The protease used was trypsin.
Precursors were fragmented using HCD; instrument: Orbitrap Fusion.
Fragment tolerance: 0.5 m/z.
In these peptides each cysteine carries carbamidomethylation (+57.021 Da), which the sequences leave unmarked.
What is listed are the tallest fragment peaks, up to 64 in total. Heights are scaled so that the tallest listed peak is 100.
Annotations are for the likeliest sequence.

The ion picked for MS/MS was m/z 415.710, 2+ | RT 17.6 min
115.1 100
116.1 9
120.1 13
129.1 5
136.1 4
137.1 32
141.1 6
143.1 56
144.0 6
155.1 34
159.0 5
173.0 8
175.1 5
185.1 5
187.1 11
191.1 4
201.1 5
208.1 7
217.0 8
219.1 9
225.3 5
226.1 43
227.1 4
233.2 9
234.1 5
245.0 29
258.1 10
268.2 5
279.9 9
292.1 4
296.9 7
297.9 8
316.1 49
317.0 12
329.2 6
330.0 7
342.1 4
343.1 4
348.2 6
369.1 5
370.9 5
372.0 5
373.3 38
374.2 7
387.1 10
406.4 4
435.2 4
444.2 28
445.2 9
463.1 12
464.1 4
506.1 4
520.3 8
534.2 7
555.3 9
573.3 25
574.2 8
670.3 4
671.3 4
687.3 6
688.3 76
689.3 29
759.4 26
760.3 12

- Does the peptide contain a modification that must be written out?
  Yes, it carries a heavy SILAC label on K8.

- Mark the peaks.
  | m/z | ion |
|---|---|
| 115.1 | a(2) |
| 120.1 | imm(F) |
| 137.1 | y(1)-H2O |
| 143.1 | b(2) |
| 155.1 | y(1) |
| 208.1 | y(2)-H2O |
| 226.1 | y(2) |
| 258.1 | b(3) |
| 369.1 | b(4)-H2O |
| 373.3 | y(3) |
| 374.2 | y(3) isotope |
| 387.1 | b(4) |
| 444.2 | y(4) |
| 445.2 | y(4) isotope |
| 555.3 | y(5)-H2O |
| 573.3 | y(5) |
| 574.2 | y(5) isotope |
| 670.3 | y(6)-H2O |
| 671.3 | y(6)-NH3 |
| 688.3 | y(6) |
| 689.3 | y(6) isotope |
| 759.4 | y(7) |
| 760.3 | y(7) isotope |

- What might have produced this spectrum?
  AADEAFAK(+8.01) - 99%

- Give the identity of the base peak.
  m/z 115.1 = a(2); the first 2 residues (AA), charge 1+, minus CO.

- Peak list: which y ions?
  y1, y2, y3, y4, y5, y6 and y7.

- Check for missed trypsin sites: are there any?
  Zero.